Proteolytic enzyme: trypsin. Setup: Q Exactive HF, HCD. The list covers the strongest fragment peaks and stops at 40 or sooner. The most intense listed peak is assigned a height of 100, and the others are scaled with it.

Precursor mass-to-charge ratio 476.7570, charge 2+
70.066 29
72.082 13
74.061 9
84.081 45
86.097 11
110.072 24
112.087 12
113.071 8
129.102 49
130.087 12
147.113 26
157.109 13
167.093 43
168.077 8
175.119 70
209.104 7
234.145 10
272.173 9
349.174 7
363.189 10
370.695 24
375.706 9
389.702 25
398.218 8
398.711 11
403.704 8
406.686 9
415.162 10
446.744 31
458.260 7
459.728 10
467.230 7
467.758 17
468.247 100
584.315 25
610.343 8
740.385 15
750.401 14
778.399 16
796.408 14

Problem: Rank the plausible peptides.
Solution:
#1 RGEIQH(cam)R 90%

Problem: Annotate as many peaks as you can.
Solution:
86.10,imm L/I
110.07,imm H
112.09,imm R-NH3
157.11,y(1)-H2O
175.12,y(1)
389.70,b(6)++
398.71,y(6)++
467.76,p-H2O++
468.25,p-NH3++
584.32,b(5)
610.34,y(4)
750.40,a(6)
778.40,b(6)
796.41,y(6)

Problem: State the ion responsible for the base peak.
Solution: The ion observed at m/z 468.247 is p-NH3++. It represents the whole peptide after loss of ammonia.